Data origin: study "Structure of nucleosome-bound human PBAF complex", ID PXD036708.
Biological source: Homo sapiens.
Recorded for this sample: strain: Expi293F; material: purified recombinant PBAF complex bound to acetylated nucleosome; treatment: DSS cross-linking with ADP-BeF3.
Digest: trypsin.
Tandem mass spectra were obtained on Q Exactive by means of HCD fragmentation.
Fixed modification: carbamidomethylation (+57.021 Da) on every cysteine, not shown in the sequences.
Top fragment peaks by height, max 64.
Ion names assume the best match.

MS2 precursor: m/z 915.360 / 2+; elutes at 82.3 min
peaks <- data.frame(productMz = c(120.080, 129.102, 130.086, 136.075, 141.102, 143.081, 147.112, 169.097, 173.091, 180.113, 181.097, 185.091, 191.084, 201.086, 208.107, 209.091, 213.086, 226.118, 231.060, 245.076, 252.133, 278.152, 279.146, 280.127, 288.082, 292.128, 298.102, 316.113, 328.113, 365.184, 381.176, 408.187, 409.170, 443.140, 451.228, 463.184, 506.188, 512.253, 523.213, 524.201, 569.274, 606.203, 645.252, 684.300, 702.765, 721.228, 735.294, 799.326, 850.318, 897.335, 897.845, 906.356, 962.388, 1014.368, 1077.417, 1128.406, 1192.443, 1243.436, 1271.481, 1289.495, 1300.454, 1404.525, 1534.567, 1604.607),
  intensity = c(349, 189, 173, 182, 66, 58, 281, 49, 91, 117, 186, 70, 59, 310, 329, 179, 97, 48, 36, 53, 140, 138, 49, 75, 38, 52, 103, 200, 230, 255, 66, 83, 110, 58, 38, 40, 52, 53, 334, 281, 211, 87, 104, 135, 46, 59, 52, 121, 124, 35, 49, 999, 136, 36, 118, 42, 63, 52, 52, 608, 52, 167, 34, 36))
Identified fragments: {"y1": 147.112, "y2": 278.152, "y3": 365.184, "y4": 512.253, "y5": 569.274, "y6": 684.300, "y7": 799.326, "y8": 962.388, "y9": 1077.417, "y10": 1192.443, "y11": 1289.495, "y11(2+)": 645.252, "y12": 1404.525, "y12(2+)": 702.765, "y14": 1604.607, "b2": 226.118, "y1-H2O": 129.102, "y1-NH3": 130.086, "y11-H2O": 1271.481, "b2-H2O": 208.107, "b2-NH3": 209.091, "b3-H2O": 279.146, "b3-NH3": 280.127, "b4-H2O": 408.187, "b4-NH3": 409.170, "b5-H2O": 523.213, "b5-NH3": 524.201, "b7-H2O": 735.294, "b8-H2O": 850.318, "b9-NH3": 1014.368, "b10-H2O": 1128.406, "b11-H2O": 1243.436, "b12-H2O": 1300.454, "b14-H2O": 1534.567, "precursor-H2O(2+)": 906.356, "internal PA-CO": 141.102, "internal PA": 169.097, "internal AE-CO": 173.091, "internal DP-CO": 185.091, "internal AE": 201.086, "internal DP": 213.086, "internal DD": 231.060, "internal ED": 245.076, "internal DDG": 288.082, "internal GFS": 292.128, "internal AED-H2O": 298.102, "internal AED": 316.113, "internal DPD": 328.113, "internal DPDD": 443.140, "internal PDDYD": 606.203, "internal PDDYDD": 721.228, "immonium F": 120.080, "immonium Y": 136.075}
Suggested sequence: QPAEDPDDYDDGFSMK (99%)
Modified residues: none | Calculated monoisotopic mass: 1828.7098 Da | Bond coverage: 13 of 15 | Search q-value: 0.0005 | Protein match: SWI/SNF-related matrix-associated actin-dependent regulator of chromatin subfamily E member 1 (SMARCE1, Q969G3) | Position in protein: 174-189 | Species: Homo sapiens | Cleavage: one end was not made by the enzyme | Residues whose order the peaks leave open: Q1-P2, A3-E4